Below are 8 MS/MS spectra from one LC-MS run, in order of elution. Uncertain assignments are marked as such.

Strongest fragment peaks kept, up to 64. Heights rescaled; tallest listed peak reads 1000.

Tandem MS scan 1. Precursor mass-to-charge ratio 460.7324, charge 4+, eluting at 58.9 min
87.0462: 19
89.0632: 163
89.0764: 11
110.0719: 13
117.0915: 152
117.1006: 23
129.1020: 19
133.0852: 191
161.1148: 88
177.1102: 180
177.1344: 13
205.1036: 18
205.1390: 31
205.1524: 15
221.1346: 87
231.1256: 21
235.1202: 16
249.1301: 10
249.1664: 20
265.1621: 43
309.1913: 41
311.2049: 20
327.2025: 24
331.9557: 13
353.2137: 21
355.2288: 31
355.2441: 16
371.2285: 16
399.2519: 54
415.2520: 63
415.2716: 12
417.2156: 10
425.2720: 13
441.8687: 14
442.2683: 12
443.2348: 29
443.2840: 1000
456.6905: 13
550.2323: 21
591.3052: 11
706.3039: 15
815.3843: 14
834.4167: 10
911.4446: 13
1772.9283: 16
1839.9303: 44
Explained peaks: [(110.0719, "Imm-H"), (129.1020, "a1"), (417.2156, "y11³⁺"), (706.3039, "b5"), (834.4167, "b6")]
First choice: (cam)-VYRDDKHPHTAQTSK
How sure: 25%
Other possibilities: KVTSDQAYAWVSDGKGK 10%; VYRD(cam)DKHPHTAQTSK 5%; VYRDD(cam)KHPHTAQTSK 5%; something else 55%

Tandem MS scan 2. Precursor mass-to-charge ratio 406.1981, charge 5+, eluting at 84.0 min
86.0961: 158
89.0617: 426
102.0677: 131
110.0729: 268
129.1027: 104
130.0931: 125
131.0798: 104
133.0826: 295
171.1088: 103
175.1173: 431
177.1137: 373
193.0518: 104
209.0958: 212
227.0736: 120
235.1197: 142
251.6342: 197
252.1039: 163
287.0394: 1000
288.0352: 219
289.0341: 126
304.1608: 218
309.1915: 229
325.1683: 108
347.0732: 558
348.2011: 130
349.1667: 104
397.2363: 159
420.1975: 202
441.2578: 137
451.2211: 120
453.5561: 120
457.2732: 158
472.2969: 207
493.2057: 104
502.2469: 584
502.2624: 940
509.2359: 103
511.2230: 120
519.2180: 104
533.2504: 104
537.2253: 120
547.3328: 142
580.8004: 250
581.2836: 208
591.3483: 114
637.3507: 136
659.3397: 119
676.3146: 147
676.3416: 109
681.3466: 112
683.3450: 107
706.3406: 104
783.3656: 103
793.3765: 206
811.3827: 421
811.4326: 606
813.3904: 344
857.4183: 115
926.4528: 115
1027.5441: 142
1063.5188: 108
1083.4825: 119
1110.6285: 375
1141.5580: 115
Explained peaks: [(86.0961, "Imm-L/I"), (110.0729, "Imm-H"), (131.0798, "a1"), (175.1173, "y1"), (251.6342, "y4²⁺"), (304.1608, "y2"), (348.2011, "internal-PHI"), (349.1667, "b3-H2O"), (451.2211, "b12³⁺"), (502.2624, "y4"), (509.2359, "b14³⁺"), (580.8004, "y10²⁺"), (676.3146, "y6"), (676.3416, "b12²⁺"), (813.3904, "y7"), (926.4528, "y8"), (1063.5188, "y9"), (1083.4825, "b10-H2O")]
First choice: (cam)-TAHQSSPTPHIHSSPTER
How sure: 25%
Other possibilities: TAH(cam)QSSPTPHIHSSPTER 10%; something else 65%
The doubt is over which residue is modified.

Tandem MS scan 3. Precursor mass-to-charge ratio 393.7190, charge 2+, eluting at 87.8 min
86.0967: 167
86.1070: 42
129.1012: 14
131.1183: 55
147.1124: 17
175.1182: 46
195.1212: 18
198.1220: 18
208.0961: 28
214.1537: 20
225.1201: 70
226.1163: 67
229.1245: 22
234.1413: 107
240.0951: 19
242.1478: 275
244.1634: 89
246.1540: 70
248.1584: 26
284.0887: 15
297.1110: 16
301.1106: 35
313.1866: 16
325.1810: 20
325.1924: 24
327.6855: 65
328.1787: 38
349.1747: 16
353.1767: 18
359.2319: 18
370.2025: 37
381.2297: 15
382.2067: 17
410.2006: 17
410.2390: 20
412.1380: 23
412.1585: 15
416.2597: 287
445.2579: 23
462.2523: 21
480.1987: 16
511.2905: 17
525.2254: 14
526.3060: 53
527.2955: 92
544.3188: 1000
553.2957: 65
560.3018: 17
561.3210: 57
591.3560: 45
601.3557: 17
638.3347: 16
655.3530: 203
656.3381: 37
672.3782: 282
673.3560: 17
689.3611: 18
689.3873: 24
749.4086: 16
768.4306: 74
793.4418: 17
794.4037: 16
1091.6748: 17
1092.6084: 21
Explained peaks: [(86.0967, "Imm-L/I"), (129.1012, "y1-H2O"), (147.1124, "y1"), (198.1220, "a2"), (226.1163, "b2"), (234.1413, "y2"), (325.1924, "b3"), (349.1747, "y3"), (462.2523, "y4"), (553.2957, "b5"), (561.3210, "y5"), (689.3873, "y6")]
First choice: PQVLDSK
How sure: 80%
Other possibilities: something else 20%

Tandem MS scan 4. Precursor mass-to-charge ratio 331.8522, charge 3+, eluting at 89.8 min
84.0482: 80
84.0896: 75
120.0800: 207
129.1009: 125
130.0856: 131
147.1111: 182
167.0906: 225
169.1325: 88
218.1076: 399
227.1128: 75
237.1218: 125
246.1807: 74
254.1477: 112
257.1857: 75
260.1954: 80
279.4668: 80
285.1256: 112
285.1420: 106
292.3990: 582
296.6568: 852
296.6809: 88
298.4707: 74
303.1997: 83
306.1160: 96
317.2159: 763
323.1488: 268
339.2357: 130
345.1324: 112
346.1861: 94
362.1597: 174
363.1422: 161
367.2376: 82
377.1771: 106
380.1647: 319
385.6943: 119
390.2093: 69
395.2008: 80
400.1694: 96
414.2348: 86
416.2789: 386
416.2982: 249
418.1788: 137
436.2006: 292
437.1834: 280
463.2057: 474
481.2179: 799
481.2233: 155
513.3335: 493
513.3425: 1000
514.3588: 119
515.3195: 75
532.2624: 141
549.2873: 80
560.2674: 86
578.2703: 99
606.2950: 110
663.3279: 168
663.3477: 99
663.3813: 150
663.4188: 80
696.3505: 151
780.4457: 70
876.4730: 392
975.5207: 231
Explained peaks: [(129.1009, "y1-H2O"), (130.0856, "y1-NH3"), (147.1111, "y1"), (167.0906, "a1"), (254.1477, "internal-PVG"), (260.1954, "y2"), (306.1160, "b2-NH3"), (317.2159, "y3"), (323.1488, "b2"), (362.1597, "b3-H2O"), (363.1422, "b3-NH3"), (380.1647, "b3"), (416.2789, "y4"), (463.2057, "b4-H2O"), (481.2179, "b4"), (513.3425, "y5"), (560.2674, "b5-H2O"), (578.2703, "b5")]
First choice: (cam)-HQGTPVGLK
How sure: 70%
Other possibilities: H(cam)QGTPVGLK 5%; something else 25%
The doubt is over which residue is modified.

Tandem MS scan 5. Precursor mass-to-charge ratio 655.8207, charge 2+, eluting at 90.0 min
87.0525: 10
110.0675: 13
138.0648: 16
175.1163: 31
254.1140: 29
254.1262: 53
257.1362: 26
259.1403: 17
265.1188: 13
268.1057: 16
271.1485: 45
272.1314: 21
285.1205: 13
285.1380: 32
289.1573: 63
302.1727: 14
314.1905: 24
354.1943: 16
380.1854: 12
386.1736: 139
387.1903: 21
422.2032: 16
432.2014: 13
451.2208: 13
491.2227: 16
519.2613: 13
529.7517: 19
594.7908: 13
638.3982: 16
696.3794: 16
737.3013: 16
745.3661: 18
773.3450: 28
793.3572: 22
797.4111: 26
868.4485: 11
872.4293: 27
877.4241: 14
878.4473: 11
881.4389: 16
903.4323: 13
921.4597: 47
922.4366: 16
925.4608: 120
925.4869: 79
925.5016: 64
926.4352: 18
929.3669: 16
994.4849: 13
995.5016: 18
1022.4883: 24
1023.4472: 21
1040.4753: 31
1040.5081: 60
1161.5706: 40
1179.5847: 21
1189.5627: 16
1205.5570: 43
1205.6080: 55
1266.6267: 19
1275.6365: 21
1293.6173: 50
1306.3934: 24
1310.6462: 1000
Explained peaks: [(175.1163, "y1"), (254.1262, "b2-NH3"), (259.1403, "y2-NH3"), (271.1485, "b2"), (386.1736, "b3"), (422.2032, "y3-NH3"), (696.3794, "y6"), (773.3450, "b8"), (797.4111, "y7"), (868.4485, "y8"), (872.4293, "b9"), (925.4608, "y9"), (1022.4883, "y10-H2O"), (1023.4472, "y10-NH3"), (1040.5081, "y10"), (1179.5847, "y11-NH3")]
First choice: NRN(deam)GATGTVYTR
How sure: 99%
Other possibilities: none found

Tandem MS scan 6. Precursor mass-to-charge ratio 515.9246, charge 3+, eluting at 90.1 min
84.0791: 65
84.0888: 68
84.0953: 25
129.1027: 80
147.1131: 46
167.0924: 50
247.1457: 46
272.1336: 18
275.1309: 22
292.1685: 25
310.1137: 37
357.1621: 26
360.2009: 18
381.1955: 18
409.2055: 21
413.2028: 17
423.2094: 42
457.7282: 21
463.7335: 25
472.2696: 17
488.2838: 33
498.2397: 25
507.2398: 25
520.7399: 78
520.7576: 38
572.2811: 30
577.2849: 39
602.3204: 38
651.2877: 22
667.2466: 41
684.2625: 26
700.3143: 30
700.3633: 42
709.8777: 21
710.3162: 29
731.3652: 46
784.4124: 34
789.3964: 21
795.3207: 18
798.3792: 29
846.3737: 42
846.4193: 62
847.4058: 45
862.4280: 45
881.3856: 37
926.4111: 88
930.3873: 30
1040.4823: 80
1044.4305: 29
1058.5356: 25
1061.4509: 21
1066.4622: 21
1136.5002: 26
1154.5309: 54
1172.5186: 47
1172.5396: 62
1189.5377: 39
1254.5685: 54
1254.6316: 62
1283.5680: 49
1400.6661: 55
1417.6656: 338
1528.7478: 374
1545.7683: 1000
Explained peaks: [(129.1027, "y1-H2O"), (147.1131, "y1"), (292.1685, "b2"), (488.2838, "y4"), (520.7399, "y8²⁺"), (572.2811, "internal-YTIH(cam)"), (577.2849, "y9²⁺"), (602.3204, "y5"), (731.3652, "y6"), (798.3792, "b6-NH3"), (1040.4823, "y8"), (1154.5309, "b9-H2O"), (1172.5396, "b9"), (1254.6316, "y10"), (1283.5680, "b10-NH3"), (1400.6661, "y11-NH3"), (1417.6656, "y11"), (1545.7683, "precursor")]
First choice: KYTIH(cam)DENNQVK
How sure: 60%
Other possibilities: KYTIHD(cam)ENNQVK 15%; something else 25%
The doubt is over which residue is modified.

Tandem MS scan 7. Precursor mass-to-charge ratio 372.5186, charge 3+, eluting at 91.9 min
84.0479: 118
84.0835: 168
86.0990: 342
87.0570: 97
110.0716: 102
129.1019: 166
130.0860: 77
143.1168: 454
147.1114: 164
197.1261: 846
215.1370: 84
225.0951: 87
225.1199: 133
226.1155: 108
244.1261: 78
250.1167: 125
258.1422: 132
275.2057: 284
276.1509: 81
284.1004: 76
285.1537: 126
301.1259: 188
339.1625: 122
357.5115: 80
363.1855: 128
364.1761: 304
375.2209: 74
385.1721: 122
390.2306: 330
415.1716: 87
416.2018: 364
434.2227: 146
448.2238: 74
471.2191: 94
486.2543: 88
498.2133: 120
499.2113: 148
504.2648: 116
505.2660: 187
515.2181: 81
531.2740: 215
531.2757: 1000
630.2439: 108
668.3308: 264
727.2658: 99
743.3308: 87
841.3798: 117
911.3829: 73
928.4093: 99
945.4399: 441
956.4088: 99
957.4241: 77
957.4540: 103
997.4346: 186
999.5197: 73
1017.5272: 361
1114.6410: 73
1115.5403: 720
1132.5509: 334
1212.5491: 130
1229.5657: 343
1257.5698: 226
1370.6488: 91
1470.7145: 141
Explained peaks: [(110.0716, "Imm-H"), (129.1019, "y1-H2O"), (130.0860, "y1-NH3"), (143.1168, "a1"), (147.1114, "y1"), (258.1422, "y2-H2O"), (276.1509, "y2"), (285.1537, "b2"), (363.1855, "y3"), (385.1721, "internal-PASE"), (415.1716, "internal-NYH"), (416.2018, "y7²⁺"), (434.2227, "y4"), (448.2238, "b3"), (531.2757, "y5"), (668.3308, "y6"), (928.4093, "y8-NH3"), (945.4399, "y8"), (1115.5403, "precursor")]
First choice: (cam)-LNYHPASEK
How sure: 85%
Other possibilities: something else 15%

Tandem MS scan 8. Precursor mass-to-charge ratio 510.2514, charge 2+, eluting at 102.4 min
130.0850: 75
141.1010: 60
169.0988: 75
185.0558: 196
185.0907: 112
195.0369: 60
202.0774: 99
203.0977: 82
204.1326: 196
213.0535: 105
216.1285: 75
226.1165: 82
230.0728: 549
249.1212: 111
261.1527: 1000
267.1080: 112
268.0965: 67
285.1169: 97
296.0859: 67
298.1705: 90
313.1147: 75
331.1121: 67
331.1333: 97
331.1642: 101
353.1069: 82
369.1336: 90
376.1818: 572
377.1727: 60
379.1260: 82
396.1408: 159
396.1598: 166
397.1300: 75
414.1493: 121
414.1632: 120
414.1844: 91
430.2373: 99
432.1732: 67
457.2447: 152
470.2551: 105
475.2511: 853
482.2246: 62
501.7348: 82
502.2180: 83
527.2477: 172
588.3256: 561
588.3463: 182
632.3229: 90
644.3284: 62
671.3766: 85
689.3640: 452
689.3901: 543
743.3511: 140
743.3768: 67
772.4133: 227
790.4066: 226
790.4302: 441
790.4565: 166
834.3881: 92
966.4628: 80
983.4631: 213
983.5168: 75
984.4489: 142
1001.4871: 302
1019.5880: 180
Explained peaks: [(204.1326, "y1"), (213.0535, "b2-NH3"), (230.0728, "b2"), (261.1527, "y2"), (313.1147, "b3-H2O"), (376.1818, "y3"), (414.1632, "b4-H2O"), (432.1732, "b4"), (457.2447, "y4-H2O"), (475.2511, "y4"), (501.7348, "precursor-NH3²⁺"), (527.2477, "b5-H2O"), (588.3256, "y5"), (644.3284, "b6"), (671.3766, "y6-H2O"), (689.3901, "y6"), (772.4133, "y7-H2O"), (790.4302, "y7")]
First choice: DNTTIVDGK(cam)
How sure: 55%
Other possibilities: DNTTIVD(cam)GK 20%; something else 25%
The doubt is over which residue is modified.

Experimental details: The study profiles the whole proteomes of 7 Helicobacter pylori strains by LC-MS/MS. It searches the data against a non-redundant tryptic peptide database built from 52 sequenced H. pylori genomes, so that strains without a sequenced genome can also be analysed. Strains are clustered by proteome profile and compared with genome-based clustering, and phosphorylation sites are identified. Conditions of this sample: organism: Helicobacter pylori. Proteins were subjected to digestion with trypsin.